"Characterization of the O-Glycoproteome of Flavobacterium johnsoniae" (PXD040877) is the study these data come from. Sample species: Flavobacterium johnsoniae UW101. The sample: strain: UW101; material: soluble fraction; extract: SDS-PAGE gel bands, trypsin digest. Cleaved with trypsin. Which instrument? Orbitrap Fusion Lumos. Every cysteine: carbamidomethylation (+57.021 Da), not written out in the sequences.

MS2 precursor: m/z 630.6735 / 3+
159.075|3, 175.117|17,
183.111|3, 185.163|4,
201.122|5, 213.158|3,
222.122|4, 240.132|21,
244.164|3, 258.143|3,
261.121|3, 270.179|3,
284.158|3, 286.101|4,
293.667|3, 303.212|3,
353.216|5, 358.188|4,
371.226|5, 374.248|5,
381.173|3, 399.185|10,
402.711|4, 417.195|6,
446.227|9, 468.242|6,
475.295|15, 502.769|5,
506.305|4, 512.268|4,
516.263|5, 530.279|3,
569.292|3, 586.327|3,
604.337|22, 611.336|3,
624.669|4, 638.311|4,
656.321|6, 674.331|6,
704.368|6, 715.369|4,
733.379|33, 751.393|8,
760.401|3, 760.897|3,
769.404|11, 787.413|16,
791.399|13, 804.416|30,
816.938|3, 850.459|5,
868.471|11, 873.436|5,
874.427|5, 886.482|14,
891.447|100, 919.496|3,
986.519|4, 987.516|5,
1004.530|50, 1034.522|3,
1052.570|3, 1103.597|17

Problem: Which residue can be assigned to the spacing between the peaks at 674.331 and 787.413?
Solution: The step is 113.082; leucine or isoleucine (L/I) has residue mass 113.084 and matches it.

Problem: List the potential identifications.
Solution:
1) EKLDTSLVISAEETAKR [99%]

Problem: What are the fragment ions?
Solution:
- int(SA), 159.075
- y1, 175.117
- int(SL-H2O), 183.111
- int(LV-CO), 185.163
- int(SL), 201.122
- int(LV), 213.158
- b2-H2O, 240.132
- b2, 258.143
- y5-H2O^2, 293.667
- y2, 303.212
- b3-H2O, 353.216
- y6-H2O^2, 358.188
- b3, 371.226
- y3, 374.248
- y7^2, 402.711
- int(LDTS), 417.195
- y8^2, 446.227
- b4-H2O, 468.242
- y4, 475.295
- y9^2, 502.769
- b5-H2O, 569.292
- y5-H2O, 586.327
- y5, 604.337
- prec-H2O^3, 624.669
- b6-H2O, 656.321
- b6, 674.331
- y6-H2O, 715.369
- y6, 733.379
- y14-H2O^2, 751.393
- y14^2, 760.401
- y14^2 13C, 760.897
- b7-H2O, 769.404
- b7, 787.413
- y7, 804.416
- y15^2, 816.938
- b8-H2O, 868.471
- y8-H2O, 873.436
- y8-NH3, 874.427
- b8, 886.482
- y8, 891.447
- y9-H2O, 986.519
- y9-H2O 13C, 987.516
- y9, 1004.530
- y10, 1103.597

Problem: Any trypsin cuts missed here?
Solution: 2 missed, following K2 and K16.

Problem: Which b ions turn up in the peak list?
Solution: b2, b3, b6, b7 and b8.